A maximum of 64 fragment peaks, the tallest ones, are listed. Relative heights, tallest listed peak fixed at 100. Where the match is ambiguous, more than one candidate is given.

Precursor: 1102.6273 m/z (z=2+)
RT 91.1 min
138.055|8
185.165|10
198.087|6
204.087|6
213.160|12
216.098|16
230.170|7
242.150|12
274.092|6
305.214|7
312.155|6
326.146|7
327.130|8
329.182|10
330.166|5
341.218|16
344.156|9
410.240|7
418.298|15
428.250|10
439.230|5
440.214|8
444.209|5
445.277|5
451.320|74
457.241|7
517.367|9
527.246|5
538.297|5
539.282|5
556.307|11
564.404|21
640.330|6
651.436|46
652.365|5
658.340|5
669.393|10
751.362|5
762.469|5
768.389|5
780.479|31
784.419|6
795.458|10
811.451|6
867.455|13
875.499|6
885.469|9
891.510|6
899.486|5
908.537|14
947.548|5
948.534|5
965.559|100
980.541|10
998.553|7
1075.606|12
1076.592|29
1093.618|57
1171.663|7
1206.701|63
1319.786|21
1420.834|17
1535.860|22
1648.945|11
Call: VLQSQLDTLLQGQESIK(tmtpro)
Assignment confidence: almost certain
Modified residues: a TMTpro tag on K17 | Formula: C90[13C]7H167N23[15N]2O32 | Mass error: +0.7 ppm | Backbone bonds with an ion: 15 of 16 | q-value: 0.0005 | Protein match: Tripartite motif-containing protein 2 (Trim2, D3ZQG6) | Location: 236-252 | Protein's organism: Rattus norvegicus | Order not fixed by the main ion series: V1-L2
Assignments: 185.165 -> a2, 198.087 -> int. QS-H2O, 213.160 -> b2, 216.098 -> int. QS, 242.150 -> int. LQ, 305.214 -> whole tag, 312.155 -> int. LDT-H2O, 326.146 -> int. QSQ-H2O, 329.182 -> int. LQS, 330.166 -> int. LDT, 341.218 -> b3, 344.156 -> int. QSQ, 410.240 -> b4-H2O, 428.250 -> b4, 444.209 -> int. SQLD, 451.320 -> y1, 457.241 -> int. LQSQ, 538.297 -> b5-H2O, 539.282 -> b5-NH3, 556.307 -> b5, 564.404 -> y2, 651.436 -> y3, 652.365 -> b6-NH3, 669.393 -> b6, 762.469 -> y4-H2O, 780.479 -> y4, 784.419 -> b7, 867.455 -> b8-H2O, 885.469 -> b8, 891.510 -> y5-NH3, 908.537 -> y5, 947.548 -> y6-H2O, 948.534 -> y6-NH3, 965.559 -> y6, 980.541 -> b9-H2O, 998.553 -> b9, 1075.606 -> y7-H2O, 1076.592 -> y7-NH3, 1093.618 -> y7, 1206.701 -> y8, 1319.786 -> y9, 1420.834 -> y10, 1535.860 -> y11, 1648.945 -> y12

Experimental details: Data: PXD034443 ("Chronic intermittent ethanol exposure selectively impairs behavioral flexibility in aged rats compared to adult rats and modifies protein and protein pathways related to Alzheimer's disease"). The sample was prepared from Rattus norvegicus. Conditions of this sample: material: hippocampus; time: young adult (8 weeks old at start); tmt mix: ethanol gavage and water gavage rats; fraction: 1. The proteins underwent trypsin digestion. Data acquired on Q Exactive HF.